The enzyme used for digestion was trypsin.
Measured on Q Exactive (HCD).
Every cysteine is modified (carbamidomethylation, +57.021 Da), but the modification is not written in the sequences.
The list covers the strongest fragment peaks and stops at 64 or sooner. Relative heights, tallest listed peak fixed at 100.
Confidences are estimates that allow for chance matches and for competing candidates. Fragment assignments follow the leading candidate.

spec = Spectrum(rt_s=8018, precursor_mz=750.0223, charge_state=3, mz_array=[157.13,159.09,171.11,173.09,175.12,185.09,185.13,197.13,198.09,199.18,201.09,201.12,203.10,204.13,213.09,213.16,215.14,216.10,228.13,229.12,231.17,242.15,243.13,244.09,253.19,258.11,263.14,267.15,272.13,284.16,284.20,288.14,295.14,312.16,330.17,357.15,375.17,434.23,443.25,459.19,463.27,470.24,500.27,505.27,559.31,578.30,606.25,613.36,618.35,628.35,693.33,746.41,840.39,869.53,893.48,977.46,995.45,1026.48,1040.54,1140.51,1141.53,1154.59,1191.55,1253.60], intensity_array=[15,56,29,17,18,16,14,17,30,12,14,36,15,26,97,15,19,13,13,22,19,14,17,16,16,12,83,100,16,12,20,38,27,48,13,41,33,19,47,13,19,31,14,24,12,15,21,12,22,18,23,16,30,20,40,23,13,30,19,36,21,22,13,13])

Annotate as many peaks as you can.
159.09 -> immonium W, 204.13 -> y2, 267.15 -> a2, 295.14 -> b2, 375.17 -> internal DMK, 463.27 -> y4, 578.30 -> y5, 693.33 -> y6, 840.39 -> y7, 977.46 -> y16²⁺, 995.45 -> b8, 1026.48 -> y8, 1140.51 -> y9, 1253.60 -> y10

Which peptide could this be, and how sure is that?
- FFTEQDNLLNWFDDMKGK	confident

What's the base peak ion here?
Peak at m/z 267.15, assigned a2: the first 2 residues (FF), charge 1+, minus CO.